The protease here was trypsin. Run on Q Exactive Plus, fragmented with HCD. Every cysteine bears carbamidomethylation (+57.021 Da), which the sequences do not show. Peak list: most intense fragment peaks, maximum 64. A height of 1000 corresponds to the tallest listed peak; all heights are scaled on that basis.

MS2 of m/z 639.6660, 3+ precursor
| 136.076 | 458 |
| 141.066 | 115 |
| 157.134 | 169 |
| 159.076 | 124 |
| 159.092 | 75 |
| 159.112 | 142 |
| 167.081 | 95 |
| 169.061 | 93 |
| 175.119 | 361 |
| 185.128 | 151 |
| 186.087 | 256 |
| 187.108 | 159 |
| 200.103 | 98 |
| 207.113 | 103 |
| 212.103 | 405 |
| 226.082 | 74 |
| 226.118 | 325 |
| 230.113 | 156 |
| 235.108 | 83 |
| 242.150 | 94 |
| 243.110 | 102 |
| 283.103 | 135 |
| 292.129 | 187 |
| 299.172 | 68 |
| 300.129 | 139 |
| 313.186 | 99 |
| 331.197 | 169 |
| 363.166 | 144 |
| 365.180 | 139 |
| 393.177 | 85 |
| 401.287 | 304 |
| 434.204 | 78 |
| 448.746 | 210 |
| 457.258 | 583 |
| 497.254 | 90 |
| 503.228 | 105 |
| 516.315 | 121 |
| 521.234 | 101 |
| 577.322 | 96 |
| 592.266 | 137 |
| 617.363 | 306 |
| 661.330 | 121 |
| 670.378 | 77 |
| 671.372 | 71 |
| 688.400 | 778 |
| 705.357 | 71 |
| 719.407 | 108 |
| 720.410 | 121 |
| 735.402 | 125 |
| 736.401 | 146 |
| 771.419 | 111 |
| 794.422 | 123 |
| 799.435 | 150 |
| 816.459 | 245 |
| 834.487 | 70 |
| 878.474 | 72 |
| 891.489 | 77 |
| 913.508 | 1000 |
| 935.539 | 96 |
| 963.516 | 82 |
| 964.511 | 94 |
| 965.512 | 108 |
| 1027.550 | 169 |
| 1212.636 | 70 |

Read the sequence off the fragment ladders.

The neutral mass of the precursor (m/z 639.6660, 3+) is 1915.976 Da.

y ladder, starting at 19.018 for water plus a proton, read from the C-terminus:
y1 175.119: +156.101 = R
y3 401.287: +226.168 = a mass that would fit L/I + L/I
y4 516.315: +115.028 = D
y5 617.363: +101.048 = T
y6 688.400: +71.037 = A
y7 816.459: +128.059 = Q
y8 913.508: +97.049 = P
y9 1027.550: +114.042 = N
y11 1212.636: +185.086 = maybe A + N, or G + Q; order not shown
Delta mass, final y ion to intact peptide (MH+): 704.35 = a gap of unknown composition

b series, reading in from the N-terminus, initial value a proton (1.007):
b2 159.076: +158.069 = maybe A + S, or G + T; order not shown
b3 230.113: +71.037 = A
b4 393.177: +163.064 = Y
b5 521.234: +128.057 = Q
b6 592.266: +71.032 = A
b7 705.357: +113.091 = L/I

Together the steps give {158.069}AYQAL{185.086}NPQATD{226.168}R, with each open stretch written as its mass. L is written for L/I.

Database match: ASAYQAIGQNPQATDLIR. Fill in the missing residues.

AS accounts for the 158.069 gap (calc. 158.069).
GQ accounts for the 185.086 gap (calc. 185.080).
LI accounts for the 226.168 gap (calc. 226.168).
Whole peptide: calculated 1915.975 Da, measured 1915.976.

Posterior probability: 99%
Ions assigned:
imm(Y) 136.076
b2-H2O 141.066
int. AI-CO 157.134
b2 159.076
y1 175.119
int. AI 185.128
int. GQ 186.087
int. QA 200.103
int. AY-CO 207.113
b3-H2O 212.103
int. PQ 226.118
b3 230.113
int. AY 235.108
int. AIG 242.150
int. QN 243.110
int. YQ 292.129
int. IGQ 299.172
int. GQN 300.129
int. QAI 313.186
int. AYQ 363.166
a4 365.180
b4 393.177
y3 401.287
int. AYQA 434.204
y8-NH3^2+ 448.746
y8^2+ 457.258
b5-H2O 503.228
y4 516.315
b5 521.234
b6 592.266
y5 617.363
y6-NH3 671.372
y6 688.400
b7 705.357
y7-NH3 799.435
y7 816.459
y8 913.508
y9 1027.550
y11 1212.636